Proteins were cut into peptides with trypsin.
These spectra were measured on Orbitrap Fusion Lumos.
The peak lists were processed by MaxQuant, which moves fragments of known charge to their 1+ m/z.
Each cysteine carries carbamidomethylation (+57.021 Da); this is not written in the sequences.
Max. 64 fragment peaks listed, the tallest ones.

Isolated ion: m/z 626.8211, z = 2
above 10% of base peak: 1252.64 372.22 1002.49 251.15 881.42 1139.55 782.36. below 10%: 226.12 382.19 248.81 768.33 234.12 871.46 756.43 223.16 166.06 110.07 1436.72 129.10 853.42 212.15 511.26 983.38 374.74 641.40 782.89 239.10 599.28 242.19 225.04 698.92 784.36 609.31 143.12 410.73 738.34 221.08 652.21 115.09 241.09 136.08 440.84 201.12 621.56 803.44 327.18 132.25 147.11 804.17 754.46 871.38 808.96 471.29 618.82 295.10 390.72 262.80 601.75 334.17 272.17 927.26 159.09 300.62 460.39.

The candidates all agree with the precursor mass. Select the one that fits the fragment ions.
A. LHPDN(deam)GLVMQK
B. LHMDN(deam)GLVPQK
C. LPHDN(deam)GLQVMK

Answer: B
b and y ions matched in the spectrum: 4 for A, 12 for B and 2 for C.

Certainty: 0.99
Fragment assignments:
110.07 immonium H
129.10 y(1)-H2O
147.11 y(1)
223.16 a(2)
226.12 int. PQ
251.15 b(2)
372.22 y(3)
382.19 b(3)
471.29 y(4)
641.40 y(6)
756.43 y(7)
782.36 b(7)
853.42 a(8)
871.46 y(8)
881.42 b(8)
1002.49 y(9)
1139.55 y(10)
1252.64 p